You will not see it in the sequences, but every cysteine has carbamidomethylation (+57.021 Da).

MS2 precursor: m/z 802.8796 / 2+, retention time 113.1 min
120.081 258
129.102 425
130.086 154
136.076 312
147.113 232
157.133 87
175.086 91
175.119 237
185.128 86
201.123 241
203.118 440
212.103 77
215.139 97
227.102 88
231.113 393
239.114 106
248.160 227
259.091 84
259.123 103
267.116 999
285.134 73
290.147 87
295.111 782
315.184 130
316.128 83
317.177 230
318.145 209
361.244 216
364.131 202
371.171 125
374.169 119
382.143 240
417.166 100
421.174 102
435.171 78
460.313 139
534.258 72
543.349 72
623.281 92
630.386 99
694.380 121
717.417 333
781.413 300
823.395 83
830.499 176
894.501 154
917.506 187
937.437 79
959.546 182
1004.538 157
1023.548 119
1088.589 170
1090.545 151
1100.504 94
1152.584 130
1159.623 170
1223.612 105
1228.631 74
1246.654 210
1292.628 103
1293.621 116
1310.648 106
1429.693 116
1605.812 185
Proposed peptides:
* M(ox)FSAEEISSM(ox)VLTK (0.99)
Molecular formula: C68H113N15O25S2
Intensity explained: 67%
Bonds covered: 11 of 13
Observed mass: 1603.745 Da
Order taken from the database: M1-F2, S9-M10
Ion assignments: y1 at 147.113 | y2 at 248.160 | y3 at 361.244 | y4 at 460.313 | y6 at 694.380 | y7 at 781.413 | y8 at 894.501 | y9 at 1023.548 | y10 at 1152.584 | y11 at 1223.612 | y12 at 1310.648 | b2 at 295.111 | b3 at 382.143 | y1-H2O at 129.102 | y1-NH3 at 130.086 | y5-CH4SO at 543.349 | y6-CH4SO at 630.386 | y7-CH4SO at 717.417 | y8-CH4SO at 830.499 | y9-CH4SO at 959.546 | y10-CH4SO at 1088.589 | y11-CH4SO at 1159.623 | y12-CH4SO at 1246.654 | y12-H2O at 1292.628 | y12-NH3 at 1293.621 | b2-CH4SO at 231.113 | b3-CH4SO at 318.145 | b3-H2O at 364.131 | b4-H2O at 435.171 | a2 at 267.116 | internal IS at 201.123 | internal LT at 215.139 | internal EE at 259.091 | internal SSM(ox)V at 421.174 | immonium F at 120.081

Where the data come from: Sample organism: Schistosoma mansoni. The sample: material: male head; time: adult, 45 days after mouse infection; sex: male. The proteins were cleaved with trypsin.